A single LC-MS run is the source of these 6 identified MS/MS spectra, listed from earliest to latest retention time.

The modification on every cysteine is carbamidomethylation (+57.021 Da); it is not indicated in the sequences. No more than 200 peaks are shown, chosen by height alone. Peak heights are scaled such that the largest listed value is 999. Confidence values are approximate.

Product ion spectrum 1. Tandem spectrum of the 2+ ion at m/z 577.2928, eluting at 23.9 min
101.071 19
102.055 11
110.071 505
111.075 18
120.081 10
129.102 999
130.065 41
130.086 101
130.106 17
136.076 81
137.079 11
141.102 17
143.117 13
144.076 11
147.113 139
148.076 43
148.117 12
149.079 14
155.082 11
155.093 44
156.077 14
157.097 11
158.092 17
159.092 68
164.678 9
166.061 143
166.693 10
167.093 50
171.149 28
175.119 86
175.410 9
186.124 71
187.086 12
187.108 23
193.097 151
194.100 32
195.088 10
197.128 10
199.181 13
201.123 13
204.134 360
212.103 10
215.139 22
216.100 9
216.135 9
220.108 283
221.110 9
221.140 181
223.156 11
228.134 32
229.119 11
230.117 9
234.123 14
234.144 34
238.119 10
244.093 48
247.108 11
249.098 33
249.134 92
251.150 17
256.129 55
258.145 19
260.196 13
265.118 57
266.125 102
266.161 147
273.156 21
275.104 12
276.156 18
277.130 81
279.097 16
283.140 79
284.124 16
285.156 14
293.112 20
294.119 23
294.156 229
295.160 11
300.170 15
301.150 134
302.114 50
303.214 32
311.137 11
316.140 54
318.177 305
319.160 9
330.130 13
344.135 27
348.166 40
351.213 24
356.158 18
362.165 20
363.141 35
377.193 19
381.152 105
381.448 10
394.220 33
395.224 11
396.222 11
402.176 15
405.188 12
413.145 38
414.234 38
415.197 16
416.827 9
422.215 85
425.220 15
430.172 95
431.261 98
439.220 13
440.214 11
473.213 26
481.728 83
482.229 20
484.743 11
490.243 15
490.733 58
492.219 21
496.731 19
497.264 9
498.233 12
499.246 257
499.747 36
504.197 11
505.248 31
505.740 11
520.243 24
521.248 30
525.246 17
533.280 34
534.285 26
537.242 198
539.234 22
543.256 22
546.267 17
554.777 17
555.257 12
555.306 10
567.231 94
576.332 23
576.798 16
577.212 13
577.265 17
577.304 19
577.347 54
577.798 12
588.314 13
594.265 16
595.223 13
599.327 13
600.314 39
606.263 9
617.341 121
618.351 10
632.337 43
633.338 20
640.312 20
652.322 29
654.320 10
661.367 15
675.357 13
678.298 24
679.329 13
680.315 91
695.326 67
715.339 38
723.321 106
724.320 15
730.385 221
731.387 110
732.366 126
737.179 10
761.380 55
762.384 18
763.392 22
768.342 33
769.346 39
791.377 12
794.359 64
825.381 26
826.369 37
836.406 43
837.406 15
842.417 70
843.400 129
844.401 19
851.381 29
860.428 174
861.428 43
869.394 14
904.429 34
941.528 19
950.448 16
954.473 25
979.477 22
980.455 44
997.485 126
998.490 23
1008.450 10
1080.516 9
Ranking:
1) (carb)-LHQDWLNGK, confident, 99%
Intensity explained: 58%
Peak identities: 101.071 is immonium Q, 110.071 is immonium H, 111.075 is immonium H 13C, 129.102 is a_1, 130.086 is y_1-NH3, 130.106 is a_1 13C, 147.113 is y_1, 148.117 is y_1 13C, 157.097 is b_1, 159.092 is immonium W, 186.124 is y_2-H2O, 187.108 is y_2-NH3, 204.134 is y_2, 216.100 is internal QD-CO, 216.135 is y_4^2+, 228.134 is internal LN, 244.093 is internal QD, 266.125 is internal HQ, 266.161 is a_2, 285.156 is internal LNG, 294.156 is b_2, 295.160 is b_2 13C, 300.170 is internal WL, 301.150 is y_3-NH3, 302.114 is internal DW, 318.177 is y_3, 362.165 is b_5^2+, 381.152 is internal HQD, 394.220 is a_3, 395.224 is a_3 13C, 405.188 is b_3-NH3, 414.234 is y_4-NH3, 415.197 is internal DWL, 422.215 is b_3, 430.172 is internal QDW, 431.261 is y_4, 490.243 is y_8-H2O^2+, 490.733 is y_8-NH3^2+, 499.246 is y_8^2+, 499.747 is y_8^2+ 13C, 537.242 is b_4, 543.256 is internal QDWL, 567.231 is internal HQDW, 600.314 is y_5-NH3, 617.341 is y_5, 695.326 is a_5, 715.339 is y_6-NH3, 723.321 is b_5, 724.320 is b_5 13C, 732.366 is y_6, 836.406 is b_6, 837.406 is b_6 13C, 842.417 is y_7-H2O, 843.400 is y_7-NH3, 844.401 is y_7-NH3 13C, 860.428 is y_7, 861.428 is y_7 13C, 950.448 is b_7, 979.477 is y_8-H2O, 980.455 is y_8-NH3, 997.485 is y_8, 998.490 is y_8 13C

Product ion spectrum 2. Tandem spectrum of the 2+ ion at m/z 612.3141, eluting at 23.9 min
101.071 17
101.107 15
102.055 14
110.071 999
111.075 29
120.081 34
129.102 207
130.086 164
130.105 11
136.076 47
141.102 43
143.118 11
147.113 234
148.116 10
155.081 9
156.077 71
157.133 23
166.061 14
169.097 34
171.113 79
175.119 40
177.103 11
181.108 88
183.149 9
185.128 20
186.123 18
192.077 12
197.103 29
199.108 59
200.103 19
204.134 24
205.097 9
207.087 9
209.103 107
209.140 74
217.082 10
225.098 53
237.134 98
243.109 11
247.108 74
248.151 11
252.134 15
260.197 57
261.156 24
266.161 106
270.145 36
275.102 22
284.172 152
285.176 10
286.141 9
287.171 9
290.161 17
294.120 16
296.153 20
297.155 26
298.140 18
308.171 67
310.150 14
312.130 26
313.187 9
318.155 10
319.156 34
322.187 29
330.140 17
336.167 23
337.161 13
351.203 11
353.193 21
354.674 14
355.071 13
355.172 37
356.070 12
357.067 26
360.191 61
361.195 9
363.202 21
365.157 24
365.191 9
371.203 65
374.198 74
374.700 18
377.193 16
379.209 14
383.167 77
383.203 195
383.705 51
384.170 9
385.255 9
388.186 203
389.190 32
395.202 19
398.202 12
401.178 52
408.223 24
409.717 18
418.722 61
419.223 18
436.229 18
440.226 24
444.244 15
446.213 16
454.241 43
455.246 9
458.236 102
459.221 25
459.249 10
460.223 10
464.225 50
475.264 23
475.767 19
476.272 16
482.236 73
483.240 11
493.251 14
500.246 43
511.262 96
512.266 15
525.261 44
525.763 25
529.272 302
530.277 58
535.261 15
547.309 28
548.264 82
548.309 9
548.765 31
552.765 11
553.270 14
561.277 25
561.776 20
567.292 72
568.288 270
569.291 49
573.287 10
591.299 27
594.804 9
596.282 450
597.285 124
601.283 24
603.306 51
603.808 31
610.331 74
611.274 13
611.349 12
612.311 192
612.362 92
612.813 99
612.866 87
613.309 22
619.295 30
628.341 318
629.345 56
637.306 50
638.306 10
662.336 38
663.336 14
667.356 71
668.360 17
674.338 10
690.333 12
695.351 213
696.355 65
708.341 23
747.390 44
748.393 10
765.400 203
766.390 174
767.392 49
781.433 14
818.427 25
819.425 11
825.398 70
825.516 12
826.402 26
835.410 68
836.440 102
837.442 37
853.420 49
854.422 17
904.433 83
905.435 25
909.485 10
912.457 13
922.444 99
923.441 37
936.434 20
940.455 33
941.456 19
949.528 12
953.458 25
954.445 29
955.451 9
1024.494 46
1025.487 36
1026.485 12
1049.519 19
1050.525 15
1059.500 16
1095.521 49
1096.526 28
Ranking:
1) (pyro)-QYLAHVASSHK, confident, 99%
Intensity explained: 73%; From protein: Myosin-10 (MYH10, P35580); Protein positions: 193-203
Peak identities: 101.071 is immonium Q, 101.107 is immonium K, 110.071 is immonium H, 111.075 is immonium H 13C, 129.102 is y_1-H2O, 130.086 is y_1-NH3, 130.105 is y_1-H2O 13C, 136.076 is immonium Y, 143.118 is internal VA-CO, 147.113 is y_1, 148.116 is y_1 13C, 157.133 is internal LA-CO, 171.113 is internal VA, 181.108 is internal AH-CO, 185.128 is internal LA, 197.103 is internal SH-CO, 207.087 is internal SH-H2O, 209.103 is internal AH, 209.140 is internal HV-CO, 225.098 is internal SH, 237.134 is internal HV, 247.108 is a_2, 266.161 is y_2-H2O, 275.102 is b_2, 284.172 is y_2, 285.176 is y_2 13C, 294.120 is internal SSH-H2O, 308.171 is internal AHV, 312.130 is internal SSH, 322.187 is internal LAH, 353.193 is y_3-H2O, 360.191 is a_3, 361.195 is a_3 13C, 371.203 is y_3, 374.198 is y_7-H2O^2+, 374.700 is y_7-H2O^2+ 13C, 379.209 is internal AHVA, 383.167 is internal ASSH, 383.203 is y_7^2+, 383.705 is y_7^2+ 13C, 384.170 is internal ASSH 13C, 388.186 is b_3, 389.190 is b_3 13C, 395.202 is internal HVAS, 409.717 is y_8-H2O^2+, 418.722 is y_8^2+, 419.223 is y_8^2+ 13C, 440.226 is y_4-H2O, 458.236 is y_4, 459.221 is b_4, 460.223 is b_4 13C, 475.264 is y_9^2+, 475.767 is y_9^2+ 13C, 476.272 is y_9^2+ 13C2, 511.262 is y_5-H2O, 512.266 is y_5-H2O 13C, 529.272 is y_5, 530.277 is y_5 13C, 568.288 is a_5, 569.291 is a_5 13C, 596.282 is b_5, 597.285 is b_5 13C, 603.306 is prec-H2O^2+, 603.808 is prec-H2O^2+ 13C, 610.331 is y_6-H2O, 612.311 is prec^2+, 612.813 is prec^2+ 13C, 613.309 is prec^2+ 13C2, 628.341 is y_6, 629.345 is y_6 13C, 667.356 is a_6, 668.360 is a_6 13C, 695.351 is b_6, 696.355 is b_6 13C, 747.390 is y_7-H2O, 748.393 is y_7-H2O 13C, 765.400 is y_7, 766.390 is b_7, 767.392 is b_7 13C, 818.427 is y_8-H2O, 819.425 is y_8-H2O 13C, 835.410 is b_8-H2O, 836.440 is y_8, 837.442 is y_8 13C, 853.420 is b_8, 854.422 is b_8 13C, 912.457 is a_9, 922.444 is b_9-H2O, 923.441 is b_9-H2O 13C, 940.455 is b_9, 941.456 is b_9 13C, 949.528 is y_9, 1059.500 is b_10-H2O

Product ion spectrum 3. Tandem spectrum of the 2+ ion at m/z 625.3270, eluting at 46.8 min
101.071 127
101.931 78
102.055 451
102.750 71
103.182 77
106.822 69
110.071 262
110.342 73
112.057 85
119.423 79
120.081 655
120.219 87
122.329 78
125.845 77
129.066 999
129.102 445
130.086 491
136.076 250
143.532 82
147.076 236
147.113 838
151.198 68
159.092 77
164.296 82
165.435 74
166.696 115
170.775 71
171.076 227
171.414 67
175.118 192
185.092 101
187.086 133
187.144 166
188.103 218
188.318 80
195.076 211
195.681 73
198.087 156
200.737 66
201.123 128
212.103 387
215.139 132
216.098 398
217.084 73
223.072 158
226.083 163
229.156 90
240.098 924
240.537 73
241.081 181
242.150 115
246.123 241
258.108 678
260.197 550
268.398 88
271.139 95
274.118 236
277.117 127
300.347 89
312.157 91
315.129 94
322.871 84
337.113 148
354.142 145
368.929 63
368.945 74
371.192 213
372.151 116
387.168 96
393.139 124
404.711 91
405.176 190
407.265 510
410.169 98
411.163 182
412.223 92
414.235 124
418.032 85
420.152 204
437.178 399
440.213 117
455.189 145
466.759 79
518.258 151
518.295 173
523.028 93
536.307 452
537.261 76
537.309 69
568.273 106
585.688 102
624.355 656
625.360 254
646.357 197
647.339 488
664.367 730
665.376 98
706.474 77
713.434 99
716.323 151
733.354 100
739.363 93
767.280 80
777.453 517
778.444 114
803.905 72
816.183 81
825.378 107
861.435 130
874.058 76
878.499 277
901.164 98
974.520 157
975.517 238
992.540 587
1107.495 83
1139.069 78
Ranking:
1) EQNTLQEFLK, confident, 99%
Intensity explained: 53%; From protein: SH3 domain-binding glutamic acid-rich-like protein 3 (SH3BGRL3, Q9H299); Protein positions: 82-91
Peak identities: 101.071 is immonium Q, 102.055 is a_1, 120.081 is immonium F, 129.102 is y_1-H2O, 130.086 is y_1-NH3, 147.113 is y_1, 187.144 is internal TL-CO, 188.103 is internal NT-CO, 198.087 is internal NT-H2O, 215.139 is internal TL, 216.098 is internal NT, 240.098 is b_2-H2O, 241.081 is b_2-NH3, 242.150 is internal LQ, 258.108 is b_2, 260.197 is y_2, 277.117 is internal EF, 354.142 is b_3-H2O, 371.192 is internal LQE, 372.151 is b_3, 387.168 is internal QEF-H2O, 405.176 is internal QEF, 407.265 is y_3, 455.189 is b_4-H2O, 518.258 is internal LQEF, 518.295 is y_4-H2O, 536.307 is y_4, 537.309 is y_4 13C, 568.273 is b_5-H2O, 646.357 is y_5-H2O, 647.339 is y_5-NH3, 664.367 is y_5, 665.376 is y_5 13C, 777.453 is y_6, 825.378 is b_7-H2O, 878.499 is y_7, 975.517 is y_8-NH3, 992.540 is y_8

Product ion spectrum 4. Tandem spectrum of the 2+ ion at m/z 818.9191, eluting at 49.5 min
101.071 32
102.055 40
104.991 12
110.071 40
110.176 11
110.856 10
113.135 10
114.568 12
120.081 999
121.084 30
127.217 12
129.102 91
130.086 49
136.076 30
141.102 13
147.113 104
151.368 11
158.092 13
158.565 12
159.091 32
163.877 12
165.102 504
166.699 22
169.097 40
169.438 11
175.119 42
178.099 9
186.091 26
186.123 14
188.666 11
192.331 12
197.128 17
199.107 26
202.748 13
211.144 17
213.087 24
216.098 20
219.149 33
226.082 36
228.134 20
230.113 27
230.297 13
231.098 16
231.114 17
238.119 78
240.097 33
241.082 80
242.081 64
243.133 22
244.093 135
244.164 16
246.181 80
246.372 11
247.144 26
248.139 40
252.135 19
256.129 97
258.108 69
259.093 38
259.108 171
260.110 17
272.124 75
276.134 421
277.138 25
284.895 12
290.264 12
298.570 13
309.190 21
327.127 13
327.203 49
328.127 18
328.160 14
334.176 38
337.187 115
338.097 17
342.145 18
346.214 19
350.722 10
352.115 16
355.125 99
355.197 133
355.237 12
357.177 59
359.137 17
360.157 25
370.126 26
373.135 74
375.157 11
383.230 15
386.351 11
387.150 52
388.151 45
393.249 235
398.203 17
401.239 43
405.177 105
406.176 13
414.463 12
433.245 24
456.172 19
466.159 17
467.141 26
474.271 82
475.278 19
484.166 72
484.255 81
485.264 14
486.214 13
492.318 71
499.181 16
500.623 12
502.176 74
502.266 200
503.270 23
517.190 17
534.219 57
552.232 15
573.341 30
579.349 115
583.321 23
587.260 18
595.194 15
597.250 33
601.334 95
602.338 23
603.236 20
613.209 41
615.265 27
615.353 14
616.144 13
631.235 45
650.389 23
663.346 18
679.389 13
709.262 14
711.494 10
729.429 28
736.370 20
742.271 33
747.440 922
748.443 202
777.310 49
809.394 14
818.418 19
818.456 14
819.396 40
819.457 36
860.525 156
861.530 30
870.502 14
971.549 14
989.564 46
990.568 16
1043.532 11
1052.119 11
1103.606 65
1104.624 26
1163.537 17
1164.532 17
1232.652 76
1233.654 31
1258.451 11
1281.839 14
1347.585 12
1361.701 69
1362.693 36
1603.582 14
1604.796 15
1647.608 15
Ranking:
1) FQEENEIPASVFVK, confident, 99%
Intensity explained: 69%; From protein: Caveolae-associated protein 2 (CAVIN2, O95810); Protein positions: 160-173
Peak identities: 101.071 is immonium Q, 102.055 is immonium E, 120.081 is immonium F, 121.084 is immonium F 13C, 129.102 is y_1-H2O, 130.086 is y_1-NH3, 141.102 is internal PA-CO, 147.113 is y_1, 169.097 is internal PA, 211.144 is internal IP, 216.098 is internal EN-CO, 219.149 is internal VF-CO, 226.082 is internal EN-H2O, 230.113 is internal QE-CO, 231.098 is internal EE-CO, 238.119 is internal PAS-H2O, 240.097 is internal QE-H2O, 241.082 is internal EE-H2O, 243.133 is internal EI, 244.093 is internal EN, 246.181 is y_2, 247.144 is internal VF, 248.139 is a_2, 256.129 is internal PAS, 258.108 is internal QE, 259.093 is internal EE, 259.108 is b_2-NH3, 260.110 is b_2-NH3 13C, 276.134 is b_2, 277.138 is b_2 13C, 334.176 is internal SVF, 346.214 is internal VFV, 355.125 is internal EEN-H2O, 355.197 is internal PASV, 357.177 is internal NEI, 373.135 is internal EEN, 387.150 is internal QEE, 393.249 is y_3, 405.177 is b_3, 433.245 is internal SVFV, 492.318 is y_4, 502.176 is internal EENE, 502.266 is internal PASVF, 503.270 is internal PASVF 13C, 517.190 is b_4-NH3, 534.219 is b_4, 579.349 is y_5, 601.334 is internal PASVFV, 602.338 is internal PASVFV 13C, 631.235 is b_5-NH3, 650.389 is y_6, 729.429 is y_7-H2O, 736.370 is y_13-H2O^2+, 747.440 is y_7, 748.443 is y_7 13C, 777.310 is b_6, 860.525 is y_8, 861.530 is y_8 13C, 971.549 is y_9-H2O, 989.564 is y_9, 990.568 is y_9 13C, 1103.606 is y_10, 1232.652 is y_11, 1233.654 is y_11 13C, 1361.701 is y_12, 1362.693 is y_12 13C

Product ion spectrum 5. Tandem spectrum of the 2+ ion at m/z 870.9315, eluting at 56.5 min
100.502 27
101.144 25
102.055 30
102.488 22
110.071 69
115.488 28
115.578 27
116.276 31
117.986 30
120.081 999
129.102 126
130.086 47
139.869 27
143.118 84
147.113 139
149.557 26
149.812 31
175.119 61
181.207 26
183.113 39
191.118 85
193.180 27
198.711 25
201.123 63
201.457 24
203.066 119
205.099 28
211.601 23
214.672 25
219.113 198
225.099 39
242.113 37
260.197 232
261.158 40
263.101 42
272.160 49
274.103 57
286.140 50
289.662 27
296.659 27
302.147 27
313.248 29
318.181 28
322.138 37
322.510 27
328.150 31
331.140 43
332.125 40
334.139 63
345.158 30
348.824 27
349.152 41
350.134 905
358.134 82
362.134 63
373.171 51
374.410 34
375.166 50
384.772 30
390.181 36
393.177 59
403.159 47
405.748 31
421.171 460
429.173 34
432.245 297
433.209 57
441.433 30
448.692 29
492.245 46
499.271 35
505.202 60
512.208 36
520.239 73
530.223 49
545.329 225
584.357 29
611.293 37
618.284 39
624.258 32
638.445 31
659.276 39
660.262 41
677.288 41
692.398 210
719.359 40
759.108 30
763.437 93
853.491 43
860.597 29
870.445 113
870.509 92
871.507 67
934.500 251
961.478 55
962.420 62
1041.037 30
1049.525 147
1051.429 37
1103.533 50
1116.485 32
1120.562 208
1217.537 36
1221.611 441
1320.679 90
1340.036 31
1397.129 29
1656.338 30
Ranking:
1) SDFAVTADGNAFIGDIK, confident, 99%
Intensity explained: 69%; From protein: Inter-alpha-trypsin inhibitor heavy chain H1 (ITIH1, P19827); Protein positions: 98-114
Peak identities: 120.081 is immonium F, 129.102 is y_1-H2O, 130.086 is y_1-NH3, 147.113 is y_1, 183.113 is internal VT-H2O, 191.118 is internal FA-CO, 201.123 is internal VT, 203.066 is b_2, 219.113 is internal FA, 260.197 is y_2, 261.158 is internal FI, 263.101 is internal DF, 272.160 is internal AVT, 286.140 is internal IGD, 318.181 is internal FAV, 322.138 is a_3, 332.125 is b_3-H2O, 334.139 is internal DFA, 350.134 is b_3, 358.134 is internal ADGN, 393.177 is a_4, 403.159 is b_4-H2O, 421.171 is b_4, 432.245 is y_4, 433.209 is internal DFAV, 492.245 is a_5, 520.239 is b_5, 545.329 is y_5, 692.398 is y_6, 763.437 is y_7, 934.500 is y_9, 1049.525 is y_10, 1103.533 is y_11-NH3, 1120.562 is y_11, 1221.611 is y_12, 1320.679 is y_13

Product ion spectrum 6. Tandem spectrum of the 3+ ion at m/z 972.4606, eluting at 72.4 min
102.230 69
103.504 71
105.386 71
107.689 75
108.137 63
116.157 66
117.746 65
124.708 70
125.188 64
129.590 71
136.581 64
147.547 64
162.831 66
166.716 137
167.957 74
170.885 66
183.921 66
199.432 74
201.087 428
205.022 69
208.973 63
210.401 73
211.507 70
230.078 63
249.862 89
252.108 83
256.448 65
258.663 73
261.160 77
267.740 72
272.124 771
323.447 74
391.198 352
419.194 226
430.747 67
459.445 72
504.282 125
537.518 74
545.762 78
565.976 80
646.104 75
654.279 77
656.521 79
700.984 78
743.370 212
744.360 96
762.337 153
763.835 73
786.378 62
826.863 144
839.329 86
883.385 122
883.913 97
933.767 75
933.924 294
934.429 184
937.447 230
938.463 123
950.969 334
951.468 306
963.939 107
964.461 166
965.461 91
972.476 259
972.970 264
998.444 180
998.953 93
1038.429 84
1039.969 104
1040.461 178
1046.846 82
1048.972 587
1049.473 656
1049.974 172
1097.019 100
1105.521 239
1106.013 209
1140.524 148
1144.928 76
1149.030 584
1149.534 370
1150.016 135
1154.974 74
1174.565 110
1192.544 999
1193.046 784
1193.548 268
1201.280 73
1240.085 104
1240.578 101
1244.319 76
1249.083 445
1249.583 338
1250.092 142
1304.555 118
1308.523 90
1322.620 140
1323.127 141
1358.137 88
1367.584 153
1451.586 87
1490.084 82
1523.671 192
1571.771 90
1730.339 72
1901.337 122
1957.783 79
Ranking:
1) AEAFLSSLTETIEGVDAEDGHGPGEQQK, confident, 99%
Intensity explained: 60%; From protein: Complement factor B (CFB, P00751); Protein positions: 231-258
Peak identities: 201.087 is b_2, 252.108 is internal GHG, 261.160 is internal FL, 272.124 is b_3, 391.198 is a_4, 419.194 is b_4, 743.370 is y_7, 762.337 is y_15^2+, 826.863 is y_16^2+, 933.924 is y_18^2+, 934.429 is y_18^2+ 13C, 937.447 is y_9, 998.444 is y_19^2+, 998.953 is y_19^2+ 13C, 1039.969 is y_20-H2O^2+, 1040.461 is y_20-NH3^2+, 1048.972 is y_20^2+, 1049.473 is y_20^2+ 13C, 1049.974 is y_20^2+ 13C2, 1105.521 is y_21^2+, 1140.524 is y_22-NH3^2+, 1149.030 is y_22^2+, 1149.534 is y_22^2+ 13C, 1192.544 is b_24^2+, 1193.046 is b_24^2+ 13C, 1193.548 is b_24^2+ 13C2, 1240.085 is y_24-H2O^2+, 1240.578 is y_24-H2O^2+ 13C, 1249.083 is y_24^2+, 1249.583 is y_24^2+ 13C, 1250.092 is y_24^2+ 13C2, 1322.620 is y_25^2+, 1323.127 is y_25^2+ 13C, 1358.137 is y_26^2+, 1367.584 is y_13, 1523.671 is y_15

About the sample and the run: The biological material was derived from Homo sapiens. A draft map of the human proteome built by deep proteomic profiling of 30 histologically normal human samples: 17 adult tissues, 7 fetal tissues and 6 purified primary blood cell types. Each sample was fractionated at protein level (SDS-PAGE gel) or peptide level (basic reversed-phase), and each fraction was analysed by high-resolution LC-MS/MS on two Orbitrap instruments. Sample details: clinical group: histologically normal; time: adult; material: lung; extract: basic reversed-phase peptide fractionation; method: basic reversed-phase fractionation, LTQ Orbitrap Velos; fraction: 08. Which fragmentation method? HCD.